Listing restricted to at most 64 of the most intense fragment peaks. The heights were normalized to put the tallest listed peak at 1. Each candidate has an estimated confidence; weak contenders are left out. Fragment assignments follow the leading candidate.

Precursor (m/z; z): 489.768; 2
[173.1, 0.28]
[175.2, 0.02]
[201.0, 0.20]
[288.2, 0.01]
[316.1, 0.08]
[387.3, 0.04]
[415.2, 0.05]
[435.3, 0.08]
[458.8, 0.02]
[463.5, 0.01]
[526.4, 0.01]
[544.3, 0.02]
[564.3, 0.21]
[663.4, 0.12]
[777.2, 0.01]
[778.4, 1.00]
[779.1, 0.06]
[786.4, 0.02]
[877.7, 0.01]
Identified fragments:
175.2,y1
435.3,y3
564.3,y4
663.4,y5
778.4,y6
201.0,b2
316.1,b3
415.2,b4
544.3,b5
173.1,a2
387.3,a4
Sequences that fit:
  TVDVEFLR	0.99
Mods: none; Calculated monoisotopic mass: 977.5182 Da; Share of listed intensity explained: 93%; Cleavages seen: 5 of 7; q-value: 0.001; Source protein: Alpha-2-macroglobulin (MXAN_2417, Q1D9N6); Neutral mass: 977.521 Da

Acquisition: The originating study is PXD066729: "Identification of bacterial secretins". Recorded for this sample: organism: Myxococcus xanthus; strain: DK1622; material: cell envelope. Digest: trypsin. Setup: LTQ Orbitrap Elite, CID. Fragments were measured at unit resolution, so match them within 0.5 m/z.